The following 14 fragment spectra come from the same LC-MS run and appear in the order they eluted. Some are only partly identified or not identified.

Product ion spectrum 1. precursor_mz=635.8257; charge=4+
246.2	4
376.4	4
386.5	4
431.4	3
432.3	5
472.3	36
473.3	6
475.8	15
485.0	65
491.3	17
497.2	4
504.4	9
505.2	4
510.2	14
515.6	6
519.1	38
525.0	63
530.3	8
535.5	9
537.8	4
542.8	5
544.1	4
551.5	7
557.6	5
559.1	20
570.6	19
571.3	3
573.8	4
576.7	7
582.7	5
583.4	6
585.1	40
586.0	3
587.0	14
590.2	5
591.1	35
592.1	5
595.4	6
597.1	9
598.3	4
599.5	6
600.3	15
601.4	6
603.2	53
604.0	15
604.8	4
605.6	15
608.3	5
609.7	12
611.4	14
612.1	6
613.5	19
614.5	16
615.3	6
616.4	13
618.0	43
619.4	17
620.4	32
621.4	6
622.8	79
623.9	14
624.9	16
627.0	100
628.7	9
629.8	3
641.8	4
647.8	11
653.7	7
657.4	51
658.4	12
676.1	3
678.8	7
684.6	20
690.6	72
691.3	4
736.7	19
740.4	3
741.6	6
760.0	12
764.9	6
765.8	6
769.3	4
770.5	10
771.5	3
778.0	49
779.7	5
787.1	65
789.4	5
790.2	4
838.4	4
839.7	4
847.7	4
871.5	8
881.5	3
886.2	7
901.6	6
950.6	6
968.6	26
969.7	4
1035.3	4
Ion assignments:
246.2  y2
472.3  y4
657.4  y6
770.5  y7
871.5  y8
968.6  y9
485.0  y9^2
535.5  y10^2
736.7  b12^2
787.1  b13^2
525.0  b13^3
591.1  b15^3
690.6  b18^3
950.6  y9-18
778.0  b13-18^2
376.4  a2
600.3  y5 or b4
647.8  y18^3 or b17^3
658.4  y6+i
771.5  y7+i
969.7  y9+i
Interpretation: [+229.1629]-SSPVNNHHSPGQTPTLGQPEAR
Match confidence: good
Lower-ranked matches: none

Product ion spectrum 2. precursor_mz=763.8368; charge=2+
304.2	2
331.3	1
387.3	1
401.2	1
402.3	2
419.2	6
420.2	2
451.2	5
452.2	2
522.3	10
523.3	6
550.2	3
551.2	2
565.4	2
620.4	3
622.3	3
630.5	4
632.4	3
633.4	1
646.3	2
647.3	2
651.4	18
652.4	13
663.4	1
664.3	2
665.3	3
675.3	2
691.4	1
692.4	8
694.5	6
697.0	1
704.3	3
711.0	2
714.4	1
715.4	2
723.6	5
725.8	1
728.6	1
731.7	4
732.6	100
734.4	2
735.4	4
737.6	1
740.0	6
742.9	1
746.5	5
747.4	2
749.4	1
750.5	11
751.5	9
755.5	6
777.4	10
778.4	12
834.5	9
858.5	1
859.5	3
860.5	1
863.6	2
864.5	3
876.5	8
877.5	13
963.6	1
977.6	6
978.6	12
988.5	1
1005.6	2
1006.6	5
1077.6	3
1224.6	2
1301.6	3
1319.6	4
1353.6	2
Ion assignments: no ion series assigned
Interpretation: unassigned

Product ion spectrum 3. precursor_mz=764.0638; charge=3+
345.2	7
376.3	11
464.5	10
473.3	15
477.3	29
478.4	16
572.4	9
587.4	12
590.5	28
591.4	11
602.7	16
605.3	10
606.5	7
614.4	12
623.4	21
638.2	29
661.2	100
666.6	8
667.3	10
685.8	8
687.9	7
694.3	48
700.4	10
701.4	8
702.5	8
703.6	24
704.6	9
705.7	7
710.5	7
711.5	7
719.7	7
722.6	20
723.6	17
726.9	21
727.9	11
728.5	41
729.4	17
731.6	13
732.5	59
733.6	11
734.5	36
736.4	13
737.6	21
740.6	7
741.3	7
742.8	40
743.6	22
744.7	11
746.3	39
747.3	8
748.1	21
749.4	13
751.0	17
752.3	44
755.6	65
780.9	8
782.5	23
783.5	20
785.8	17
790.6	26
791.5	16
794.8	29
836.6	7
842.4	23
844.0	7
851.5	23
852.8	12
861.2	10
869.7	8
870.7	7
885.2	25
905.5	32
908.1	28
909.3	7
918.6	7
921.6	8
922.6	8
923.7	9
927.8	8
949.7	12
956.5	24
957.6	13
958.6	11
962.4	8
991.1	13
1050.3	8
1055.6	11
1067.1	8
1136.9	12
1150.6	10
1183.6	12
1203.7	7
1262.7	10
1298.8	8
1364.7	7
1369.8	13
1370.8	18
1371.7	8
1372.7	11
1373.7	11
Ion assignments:
376.3  y1
477.3  y2
590.5  y3
703.6  y4
790.6  y5
927.8  y6
464.5  y6^2
752.3  y11^2
852.8  y13^2
587.4  b3
1203.7  b9
751.0  b11^2
572.4  y3-18
591.4  y3+i
704.6  y4+i
791.5  y5+i
Interpretation: [+229.1629]-LEDNSETNAC[+57.0215]HSLITK[+229.1629]
Match confidence: good
Lower-ranked matches: none

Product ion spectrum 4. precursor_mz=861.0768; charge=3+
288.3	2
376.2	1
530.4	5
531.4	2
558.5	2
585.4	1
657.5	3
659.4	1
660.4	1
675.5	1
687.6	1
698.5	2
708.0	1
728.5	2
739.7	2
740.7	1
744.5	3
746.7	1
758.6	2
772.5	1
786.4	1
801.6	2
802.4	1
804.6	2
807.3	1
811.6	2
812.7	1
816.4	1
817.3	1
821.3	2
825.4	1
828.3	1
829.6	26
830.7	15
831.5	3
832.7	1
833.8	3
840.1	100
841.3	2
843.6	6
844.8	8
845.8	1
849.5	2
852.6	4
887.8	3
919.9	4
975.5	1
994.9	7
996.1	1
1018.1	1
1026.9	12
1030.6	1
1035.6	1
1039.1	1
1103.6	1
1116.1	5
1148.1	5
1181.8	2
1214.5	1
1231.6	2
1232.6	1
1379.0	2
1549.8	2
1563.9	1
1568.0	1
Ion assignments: no ion series assigned
Interpretation: unknown

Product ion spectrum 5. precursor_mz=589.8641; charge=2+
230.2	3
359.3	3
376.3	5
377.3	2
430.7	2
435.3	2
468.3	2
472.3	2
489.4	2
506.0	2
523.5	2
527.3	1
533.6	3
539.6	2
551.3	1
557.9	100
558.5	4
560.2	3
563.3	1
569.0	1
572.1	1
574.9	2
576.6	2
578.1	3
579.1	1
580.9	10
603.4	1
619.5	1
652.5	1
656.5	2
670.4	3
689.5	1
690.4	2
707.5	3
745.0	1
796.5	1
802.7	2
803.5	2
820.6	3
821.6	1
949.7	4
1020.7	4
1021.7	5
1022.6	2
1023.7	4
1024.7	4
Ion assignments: no ion series assigned
Interpretation: no peptide assigned

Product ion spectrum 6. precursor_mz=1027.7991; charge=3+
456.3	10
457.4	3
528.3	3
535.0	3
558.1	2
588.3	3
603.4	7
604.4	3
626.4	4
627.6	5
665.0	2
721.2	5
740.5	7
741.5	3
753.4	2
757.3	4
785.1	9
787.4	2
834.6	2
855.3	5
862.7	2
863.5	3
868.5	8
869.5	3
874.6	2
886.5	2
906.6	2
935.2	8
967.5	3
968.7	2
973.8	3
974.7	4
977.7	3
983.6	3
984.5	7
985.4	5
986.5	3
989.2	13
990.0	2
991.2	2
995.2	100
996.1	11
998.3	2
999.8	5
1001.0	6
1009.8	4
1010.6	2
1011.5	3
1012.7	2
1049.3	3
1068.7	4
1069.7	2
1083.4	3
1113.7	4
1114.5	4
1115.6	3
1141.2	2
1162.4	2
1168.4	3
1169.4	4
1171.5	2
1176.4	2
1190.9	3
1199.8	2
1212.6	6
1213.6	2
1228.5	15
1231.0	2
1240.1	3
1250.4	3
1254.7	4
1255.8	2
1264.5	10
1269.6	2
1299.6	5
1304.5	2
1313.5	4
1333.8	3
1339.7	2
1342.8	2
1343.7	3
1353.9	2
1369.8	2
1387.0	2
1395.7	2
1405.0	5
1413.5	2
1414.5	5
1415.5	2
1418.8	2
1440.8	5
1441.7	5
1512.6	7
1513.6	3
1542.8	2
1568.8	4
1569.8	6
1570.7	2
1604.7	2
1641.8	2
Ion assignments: no ion series assigned
Interpretation: unassigned

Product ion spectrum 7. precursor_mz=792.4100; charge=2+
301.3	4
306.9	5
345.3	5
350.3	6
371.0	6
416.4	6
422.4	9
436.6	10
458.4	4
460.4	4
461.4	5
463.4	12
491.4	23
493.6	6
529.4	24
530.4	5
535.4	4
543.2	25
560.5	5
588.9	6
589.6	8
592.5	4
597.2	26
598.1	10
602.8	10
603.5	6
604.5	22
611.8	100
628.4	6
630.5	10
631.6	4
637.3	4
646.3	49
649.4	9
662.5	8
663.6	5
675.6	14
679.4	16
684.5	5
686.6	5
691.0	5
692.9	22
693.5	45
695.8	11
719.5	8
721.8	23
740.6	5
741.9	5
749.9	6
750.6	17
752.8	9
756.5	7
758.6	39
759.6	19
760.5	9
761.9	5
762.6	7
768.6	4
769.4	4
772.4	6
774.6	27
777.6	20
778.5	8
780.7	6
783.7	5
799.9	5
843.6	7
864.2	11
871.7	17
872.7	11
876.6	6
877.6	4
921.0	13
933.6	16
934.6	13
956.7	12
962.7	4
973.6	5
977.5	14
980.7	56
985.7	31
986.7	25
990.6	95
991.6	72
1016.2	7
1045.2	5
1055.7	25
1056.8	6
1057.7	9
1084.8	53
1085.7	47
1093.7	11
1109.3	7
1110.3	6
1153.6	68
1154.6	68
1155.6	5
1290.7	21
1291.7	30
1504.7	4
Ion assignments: no ion series assigned
Interpretation: no reliable match

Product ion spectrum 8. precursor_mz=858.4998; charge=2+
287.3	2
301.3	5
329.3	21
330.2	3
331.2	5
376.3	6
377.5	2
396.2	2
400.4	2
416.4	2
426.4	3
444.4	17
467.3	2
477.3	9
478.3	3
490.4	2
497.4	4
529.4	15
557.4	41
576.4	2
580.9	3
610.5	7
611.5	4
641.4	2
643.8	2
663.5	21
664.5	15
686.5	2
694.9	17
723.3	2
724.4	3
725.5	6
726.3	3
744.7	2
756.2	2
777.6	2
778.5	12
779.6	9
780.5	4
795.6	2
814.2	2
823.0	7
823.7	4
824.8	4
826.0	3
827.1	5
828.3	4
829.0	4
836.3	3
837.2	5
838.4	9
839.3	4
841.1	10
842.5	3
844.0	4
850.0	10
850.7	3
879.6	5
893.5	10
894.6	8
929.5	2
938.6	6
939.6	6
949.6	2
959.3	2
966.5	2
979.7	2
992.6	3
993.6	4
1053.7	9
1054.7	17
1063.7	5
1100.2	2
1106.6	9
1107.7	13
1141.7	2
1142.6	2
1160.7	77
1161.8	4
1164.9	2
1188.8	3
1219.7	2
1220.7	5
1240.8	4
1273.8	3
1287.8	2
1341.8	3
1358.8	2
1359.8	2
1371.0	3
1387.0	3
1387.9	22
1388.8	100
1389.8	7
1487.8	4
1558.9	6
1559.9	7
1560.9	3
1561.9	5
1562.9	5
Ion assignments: no ion series assigned
Interpretation: unknown

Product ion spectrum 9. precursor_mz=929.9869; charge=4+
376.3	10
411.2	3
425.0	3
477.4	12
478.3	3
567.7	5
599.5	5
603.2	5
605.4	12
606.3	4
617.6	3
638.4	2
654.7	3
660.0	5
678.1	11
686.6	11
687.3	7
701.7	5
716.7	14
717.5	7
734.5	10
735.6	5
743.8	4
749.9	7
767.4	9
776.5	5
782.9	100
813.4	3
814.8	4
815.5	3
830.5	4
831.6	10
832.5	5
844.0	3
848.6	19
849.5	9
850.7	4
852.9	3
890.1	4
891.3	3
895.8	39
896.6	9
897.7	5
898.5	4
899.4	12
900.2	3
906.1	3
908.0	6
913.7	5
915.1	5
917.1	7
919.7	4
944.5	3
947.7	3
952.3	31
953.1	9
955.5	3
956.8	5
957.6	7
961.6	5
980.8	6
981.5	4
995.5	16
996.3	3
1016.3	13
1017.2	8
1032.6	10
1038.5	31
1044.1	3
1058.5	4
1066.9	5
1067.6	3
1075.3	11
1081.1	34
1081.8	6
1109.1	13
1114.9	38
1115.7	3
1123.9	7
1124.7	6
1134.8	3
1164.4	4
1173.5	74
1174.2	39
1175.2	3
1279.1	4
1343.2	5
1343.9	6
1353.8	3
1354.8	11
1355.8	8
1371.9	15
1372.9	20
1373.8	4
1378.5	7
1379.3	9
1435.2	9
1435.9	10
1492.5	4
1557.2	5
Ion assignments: no ion series assigned
Interpretation: none found

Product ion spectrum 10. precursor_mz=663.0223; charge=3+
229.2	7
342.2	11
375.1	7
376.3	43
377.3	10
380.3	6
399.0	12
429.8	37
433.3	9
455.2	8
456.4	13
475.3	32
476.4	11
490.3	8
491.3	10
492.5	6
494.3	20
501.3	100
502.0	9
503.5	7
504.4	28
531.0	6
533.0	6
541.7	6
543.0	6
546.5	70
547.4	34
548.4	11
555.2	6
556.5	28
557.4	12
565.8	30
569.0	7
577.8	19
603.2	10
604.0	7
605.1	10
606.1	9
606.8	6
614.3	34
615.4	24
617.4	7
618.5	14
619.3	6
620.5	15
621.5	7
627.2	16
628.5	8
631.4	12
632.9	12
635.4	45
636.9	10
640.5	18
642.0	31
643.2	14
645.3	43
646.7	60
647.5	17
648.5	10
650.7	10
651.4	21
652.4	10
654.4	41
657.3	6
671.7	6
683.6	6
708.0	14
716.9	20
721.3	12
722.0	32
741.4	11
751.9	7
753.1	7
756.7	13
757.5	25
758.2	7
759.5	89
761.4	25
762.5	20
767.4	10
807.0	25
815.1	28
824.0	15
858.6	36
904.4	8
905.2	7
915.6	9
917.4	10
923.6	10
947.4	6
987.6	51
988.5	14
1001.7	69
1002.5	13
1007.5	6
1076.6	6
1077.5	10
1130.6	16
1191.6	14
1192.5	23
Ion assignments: no ion series assigned
Interpretation: no confident match

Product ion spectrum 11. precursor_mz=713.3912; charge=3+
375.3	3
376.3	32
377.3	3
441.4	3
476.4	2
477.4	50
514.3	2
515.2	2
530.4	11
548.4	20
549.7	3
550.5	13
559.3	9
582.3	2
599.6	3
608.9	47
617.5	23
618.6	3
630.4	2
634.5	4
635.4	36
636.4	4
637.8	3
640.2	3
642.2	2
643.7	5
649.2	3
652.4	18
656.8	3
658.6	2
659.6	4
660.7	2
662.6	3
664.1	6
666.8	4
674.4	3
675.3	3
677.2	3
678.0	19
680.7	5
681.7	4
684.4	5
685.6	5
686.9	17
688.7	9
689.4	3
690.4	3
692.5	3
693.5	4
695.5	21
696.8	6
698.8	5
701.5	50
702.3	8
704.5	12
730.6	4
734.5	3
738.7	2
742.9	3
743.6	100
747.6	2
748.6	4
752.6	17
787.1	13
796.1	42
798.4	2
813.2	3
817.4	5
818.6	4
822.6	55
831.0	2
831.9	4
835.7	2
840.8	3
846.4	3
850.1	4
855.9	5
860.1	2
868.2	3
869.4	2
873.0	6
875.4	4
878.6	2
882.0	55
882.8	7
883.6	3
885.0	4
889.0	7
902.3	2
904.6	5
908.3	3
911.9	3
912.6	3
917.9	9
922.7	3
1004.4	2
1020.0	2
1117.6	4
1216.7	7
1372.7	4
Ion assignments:
376.3  y1
477.4  y2
548.4  y3
635.4  y4
748.6  y5
922.7  y7
630.4  b4
846.4  b6
1004.4  b8
1117.6  b9
559.3  b9^2
1216.7  b10
608.9  b10^2
652.4  b11^2
752.6  b13^2
796.1  b14^2
882.0  b16^2
530.4  y3-18
617.5  y4-18
904.6  y7-18
550.5  b9-18^2
686.9  b12-18^2
743.6  b13-18^2
787.1  b14-18^2
822.6  b15-18^2
377.3  y1+i
618.6  y4-18+i
636.4  y4+i
Interpretation: [+229.1629]-EDGVSEASLVSSISATK[+229.1629]
Match confidence: firm
Lower-ranked matches: none

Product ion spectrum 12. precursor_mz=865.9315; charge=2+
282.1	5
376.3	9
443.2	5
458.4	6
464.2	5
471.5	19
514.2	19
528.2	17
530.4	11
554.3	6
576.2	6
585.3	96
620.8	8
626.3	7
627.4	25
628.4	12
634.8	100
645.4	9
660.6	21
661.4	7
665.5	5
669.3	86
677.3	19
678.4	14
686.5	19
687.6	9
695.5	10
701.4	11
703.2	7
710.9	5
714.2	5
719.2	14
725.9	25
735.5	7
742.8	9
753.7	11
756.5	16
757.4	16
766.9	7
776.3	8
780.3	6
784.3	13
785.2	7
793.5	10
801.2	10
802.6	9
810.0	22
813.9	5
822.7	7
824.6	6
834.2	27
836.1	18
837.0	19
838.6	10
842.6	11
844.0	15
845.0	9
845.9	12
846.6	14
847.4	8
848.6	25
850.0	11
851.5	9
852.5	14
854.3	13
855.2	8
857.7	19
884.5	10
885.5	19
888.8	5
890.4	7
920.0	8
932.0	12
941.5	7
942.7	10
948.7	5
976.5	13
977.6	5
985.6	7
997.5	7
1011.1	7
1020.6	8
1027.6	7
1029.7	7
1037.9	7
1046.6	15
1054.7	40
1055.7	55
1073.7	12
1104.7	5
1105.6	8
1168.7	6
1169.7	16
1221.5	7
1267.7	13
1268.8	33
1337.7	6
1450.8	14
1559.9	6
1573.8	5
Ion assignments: no ion series assigned
Interpretation: no confident match

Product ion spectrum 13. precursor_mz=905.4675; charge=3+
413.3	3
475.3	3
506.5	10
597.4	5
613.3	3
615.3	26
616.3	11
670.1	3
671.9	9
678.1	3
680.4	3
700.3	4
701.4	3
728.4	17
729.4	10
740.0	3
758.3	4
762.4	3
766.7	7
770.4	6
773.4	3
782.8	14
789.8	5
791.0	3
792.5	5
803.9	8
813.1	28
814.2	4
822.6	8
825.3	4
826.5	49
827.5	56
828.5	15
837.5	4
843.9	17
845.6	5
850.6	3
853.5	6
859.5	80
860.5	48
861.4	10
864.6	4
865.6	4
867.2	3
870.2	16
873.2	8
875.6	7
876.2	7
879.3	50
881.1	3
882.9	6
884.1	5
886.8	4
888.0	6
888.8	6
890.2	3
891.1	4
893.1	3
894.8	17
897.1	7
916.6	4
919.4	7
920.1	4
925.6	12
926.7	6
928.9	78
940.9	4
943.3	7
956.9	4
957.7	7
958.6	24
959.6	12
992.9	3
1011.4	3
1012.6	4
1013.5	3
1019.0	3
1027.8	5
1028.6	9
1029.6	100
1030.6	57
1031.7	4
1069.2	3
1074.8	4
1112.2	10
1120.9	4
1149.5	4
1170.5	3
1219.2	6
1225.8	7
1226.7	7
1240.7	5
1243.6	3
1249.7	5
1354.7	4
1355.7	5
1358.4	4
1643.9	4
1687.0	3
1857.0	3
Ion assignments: no ion series assigned
Interpretation: no reliable match

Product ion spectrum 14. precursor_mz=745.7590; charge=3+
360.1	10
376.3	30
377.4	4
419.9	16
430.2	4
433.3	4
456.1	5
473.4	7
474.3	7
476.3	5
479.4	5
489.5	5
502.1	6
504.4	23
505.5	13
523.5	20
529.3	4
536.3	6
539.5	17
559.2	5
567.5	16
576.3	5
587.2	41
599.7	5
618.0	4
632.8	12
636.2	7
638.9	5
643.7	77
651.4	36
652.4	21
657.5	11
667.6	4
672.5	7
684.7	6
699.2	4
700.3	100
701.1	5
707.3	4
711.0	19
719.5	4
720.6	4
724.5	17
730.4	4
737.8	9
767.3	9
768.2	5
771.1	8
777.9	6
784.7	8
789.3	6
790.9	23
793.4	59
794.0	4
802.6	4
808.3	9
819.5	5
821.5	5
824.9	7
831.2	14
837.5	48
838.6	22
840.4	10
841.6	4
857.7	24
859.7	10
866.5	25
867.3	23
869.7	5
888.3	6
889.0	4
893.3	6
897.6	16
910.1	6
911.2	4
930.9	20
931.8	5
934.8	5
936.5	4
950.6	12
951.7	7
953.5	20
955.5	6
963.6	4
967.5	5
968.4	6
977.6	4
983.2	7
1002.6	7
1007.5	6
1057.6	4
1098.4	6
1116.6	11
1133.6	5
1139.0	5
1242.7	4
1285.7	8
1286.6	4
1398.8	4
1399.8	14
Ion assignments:
376.3  y1
504.4  y2
651.4  y3
837.5  y4
950.6  y5
789.3  b5
1002.6  b8
587.2  b10^2
1285.7  b11
643.7  b11^2
1398.8  b12
700.3  b12^2
793.4  b13^2
866.5  b14^2
857.7  b14-18^2
377.4  y1+i
838.6  y4+i
951.7  y5+i
1286.6  b11+i
Interpretation: [+229.1629]-EEMGIGGVLGLLWFQK[+229.1629]
Match confidence: good
Lower-ranked matches: none

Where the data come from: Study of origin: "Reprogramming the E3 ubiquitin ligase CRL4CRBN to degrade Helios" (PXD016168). The sample originates from Homo sapiens. The sample: run type: fraction series; strain: Jurkat; material: cells; health: T-cell acute lymphoblastic leukemia cell line; time: 4 hours; tmt channels: vehicle (DMSO) x3, ALV1 1 µM, ALV2 1 µM; fraction: 21. The digestion used trypsin. Instrument: Orbitrap Fusion Lumos (fragmentation by CID). Fragment m/z values are accurate only to about 0.5.